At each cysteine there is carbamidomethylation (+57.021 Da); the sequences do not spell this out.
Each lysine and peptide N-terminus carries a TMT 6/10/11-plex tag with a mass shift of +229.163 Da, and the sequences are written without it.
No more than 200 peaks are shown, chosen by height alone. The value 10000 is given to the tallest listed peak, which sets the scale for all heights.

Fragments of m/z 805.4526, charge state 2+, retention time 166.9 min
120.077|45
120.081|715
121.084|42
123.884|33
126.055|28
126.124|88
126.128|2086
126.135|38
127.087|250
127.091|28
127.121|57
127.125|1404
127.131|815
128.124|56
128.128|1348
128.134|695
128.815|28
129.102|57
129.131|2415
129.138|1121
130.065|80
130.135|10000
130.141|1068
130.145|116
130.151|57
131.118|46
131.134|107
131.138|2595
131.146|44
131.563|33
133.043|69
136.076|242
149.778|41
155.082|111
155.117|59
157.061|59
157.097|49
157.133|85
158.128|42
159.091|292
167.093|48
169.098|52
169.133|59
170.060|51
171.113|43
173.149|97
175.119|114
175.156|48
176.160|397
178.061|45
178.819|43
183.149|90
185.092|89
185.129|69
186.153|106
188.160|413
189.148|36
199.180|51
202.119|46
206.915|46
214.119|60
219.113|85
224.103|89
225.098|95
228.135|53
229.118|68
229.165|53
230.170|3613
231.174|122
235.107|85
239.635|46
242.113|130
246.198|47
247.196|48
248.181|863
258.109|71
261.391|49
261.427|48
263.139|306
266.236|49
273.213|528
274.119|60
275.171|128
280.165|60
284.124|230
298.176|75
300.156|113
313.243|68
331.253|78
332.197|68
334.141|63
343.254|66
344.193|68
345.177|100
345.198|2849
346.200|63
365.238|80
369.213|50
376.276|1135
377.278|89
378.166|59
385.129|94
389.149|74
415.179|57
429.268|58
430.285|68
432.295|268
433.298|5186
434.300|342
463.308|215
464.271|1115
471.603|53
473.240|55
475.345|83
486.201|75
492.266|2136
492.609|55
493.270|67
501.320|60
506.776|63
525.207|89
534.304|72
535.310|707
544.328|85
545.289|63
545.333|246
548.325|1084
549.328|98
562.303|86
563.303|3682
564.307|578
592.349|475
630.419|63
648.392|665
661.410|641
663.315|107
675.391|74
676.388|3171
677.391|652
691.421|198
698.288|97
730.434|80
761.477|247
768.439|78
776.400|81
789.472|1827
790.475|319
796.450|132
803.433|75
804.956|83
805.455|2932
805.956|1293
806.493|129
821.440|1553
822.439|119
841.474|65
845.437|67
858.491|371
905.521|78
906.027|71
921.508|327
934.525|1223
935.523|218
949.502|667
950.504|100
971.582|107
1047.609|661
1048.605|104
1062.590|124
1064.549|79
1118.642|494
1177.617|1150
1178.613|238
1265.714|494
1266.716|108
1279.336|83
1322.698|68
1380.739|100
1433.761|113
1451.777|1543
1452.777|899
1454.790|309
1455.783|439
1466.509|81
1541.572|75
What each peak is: 130.135 -> reporter ion | 433.298 -> y2+ | 563.303 -> b3+ | 230.170 -> whole tag | 676.388 -> b4+ | 805.455 -> precursor++ | 345.198 -> b1+ | 131.138 -> reporter ion | 129.131 -> reporter ion | 492.266 -> b2+ | 126.128 -> reporter ion | 789.472 -> b5+ | 821.440 -> y5+ | 127.125 -> reporter ion | 128.128 -> reporter ion | 805.956 -> precursor++ isotope | 934.525 -> y6+ | 1177.617 -> b8+ | 376.276 -> y1+ | 129.138 -> reporter ion | 464.271 -> a2+ | 548.325 -> y3+ | 130.141 -> reporter ion | 127.131 -> reporter ion | 120.081 -> imm(F) | 535.310 -> a3+ | 128.134 -> reporter ion | 949.502 -> b6+ | 648.392 -> a4+ | 1047.609 -> y7+ | 677.391 -> b4+ isotope | 661.410 -> y4+ | 564.307 -> b3+ isotope | 1118.642 -> y8+ | 1265.714 -> y9+ | 434.300 -> y2+ isotope | 921.508 -> a6+ | 790.475 -> b5+ isotope | 761.477 -> a5+ | 1178.613 -> b8+ isotope | 935.523 -> y6+ isotope | 796.450 -> precursor-H2O++ | 1062.590 -> b7+ | 231.174 -> whole tag isotope | 822.439 -> y5+ isotope | 130.145 -> reporter ion | 1266.716 -> y9+ isotope | 131.134 -> reporter ion | 1048.605 -> y7+ isotope | 950.504 -> b6+ isotope | 549.328 -> y3+ isotope | 377.278 -> y1+ isotope | 126.124 -> reporter ion | 157.133 -> internal AL-CO | 219.113 -> internal FA | 803.433 -> y5-H2O+ | 389.149 -> internal CLD | 133.043 -> imm(C(cam)) | 185.129 -> internal AL | 332.197 -> internal FAL | 229.118 -> internal LD | 493.270 -> b2+ isotope | 346.200 -> b1+ isotope | 545.289 -> b3-H2O+ | 127.121 -> reporter ion | 128.124 -> reporter ion | 131.146 -> reporter ion | 121.084 -> imm(F) isotope | 126.135 -> reporter ion
Suggested sequence: DFALLCLDGK 0.99
Formula: C67[13C]8H122N14[15N]2O20S
Monoisotopic mass: 1608.8951 Da
Bonds covered: 9 of 9
Taxon: Homo sapiens
Specificity: one end was not made by the enzyme
Order not fixed by the main ion series: none

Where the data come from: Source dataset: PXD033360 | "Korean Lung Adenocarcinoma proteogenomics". Material from Homo sapiens was analysed. Enzymatic digestion was performed using trypsin. The fragmentation method was HCD, and the measurements were made on Q Exactive.